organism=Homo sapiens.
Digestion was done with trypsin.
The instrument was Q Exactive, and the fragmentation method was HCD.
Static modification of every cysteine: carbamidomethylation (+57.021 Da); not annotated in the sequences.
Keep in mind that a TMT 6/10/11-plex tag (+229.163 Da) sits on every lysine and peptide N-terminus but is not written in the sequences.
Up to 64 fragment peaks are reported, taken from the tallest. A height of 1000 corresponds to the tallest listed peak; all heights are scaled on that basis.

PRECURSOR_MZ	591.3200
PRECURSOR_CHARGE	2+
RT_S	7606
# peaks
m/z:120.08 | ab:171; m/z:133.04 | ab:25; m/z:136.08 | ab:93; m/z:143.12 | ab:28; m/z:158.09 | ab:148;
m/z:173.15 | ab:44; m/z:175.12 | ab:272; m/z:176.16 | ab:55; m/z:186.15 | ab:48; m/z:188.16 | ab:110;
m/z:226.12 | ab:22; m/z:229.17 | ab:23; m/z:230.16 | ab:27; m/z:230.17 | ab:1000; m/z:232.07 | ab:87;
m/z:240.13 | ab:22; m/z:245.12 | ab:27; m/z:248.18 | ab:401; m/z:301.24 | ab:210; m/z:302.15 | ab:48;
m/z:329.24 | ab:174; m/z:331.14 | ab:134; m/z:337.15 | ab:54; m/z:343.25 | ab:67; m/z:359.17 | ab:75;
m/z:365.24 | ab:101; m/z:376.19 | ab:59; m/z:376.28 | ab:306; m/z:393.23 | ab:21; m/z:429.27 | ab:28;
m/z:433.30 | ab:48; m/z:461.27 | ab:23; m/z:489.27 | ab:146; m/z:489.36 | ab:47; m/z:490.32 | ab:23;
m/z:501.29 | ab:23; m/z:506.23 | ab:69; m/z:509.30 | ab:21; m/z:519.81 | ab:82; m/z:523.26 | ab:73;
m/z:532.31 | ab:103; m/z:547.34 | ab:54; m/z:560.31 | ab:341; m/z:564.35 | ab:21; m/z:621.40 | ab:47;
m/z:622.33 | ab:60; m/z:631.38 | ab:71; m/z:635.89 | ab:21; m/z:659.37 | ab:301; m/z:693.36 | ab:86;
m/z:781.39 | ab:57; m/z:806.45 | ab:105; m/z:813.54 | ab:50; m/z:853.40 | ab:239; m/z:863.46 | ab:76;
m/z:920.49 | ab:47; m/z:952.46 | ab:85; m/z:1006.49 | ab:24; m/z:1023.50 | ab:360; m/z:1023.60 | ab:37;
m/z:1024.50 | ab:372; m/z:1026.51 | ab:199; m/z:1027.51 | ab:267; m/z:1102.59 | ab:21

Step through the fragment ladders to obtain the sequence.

Precursor at m/z 591.3200 and 2+, hence neutral mass 1180.625 Da.

With water plus a proton (19.018) as the starting point, the y ladder from the C-terminus reads:
y1 175.12: +156.10 = R
y(n) 376.19: +201.07 = a gap that fits N + S (order open)
y(n) 523.26: +147.07 = F
y(n) 622.33: +99.07 = V
y(n) 693.36: +71.03 = A
y(n) 853.40: +160.04 = C(+57.02)
How far from the last y ion to MH+? 328.23 = V with the terminal +229.16

Reading from the N-terminal end, the b series starts at a proton (1.007):
b1 329.24: +328.23 = V with the terminal +229.16
b2 489.27: +160.03 = C(+57.02)
b3 560.31: +71.04 = A
b4 659.37: +99.06 = V
b5 806.45: +147.08 = F
b6 863.46: +57.01 = G
b7 920.49: +57.03 = G
Difference between MH+ less water and the last b ion: 243.13 = a gap that fits R + S (order open)

Across the two ladders, b 920.49 to the complement of y 175.12: 87.03 = S

Assigned peptide VCAVFGGSR, theoretical mass 1180.623 Da.

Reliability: confident
Fragment ions: 120.08 imm. F; 133.04 imm. C(cam); 158.09 y1-NH3; 175.12 y1; 230.17 whole tag; 245.12 y2-NH3; 301.24 a1; 302.15 y3-NH3; 329.24 b1; 331.14 int(CAV); 359.17 y4-NH3; 376.19 y4; 461.27 a2; 489.27 b2; 506.23 y5-NH3; 523.26 y5; 532.31 a3; 560.31 b3; 622.33 y6; 631.38 a4; 659.37 b4; 693.36 y7; 806.45 b5; 853.40 y8; 863.46 b6; 920.49 b7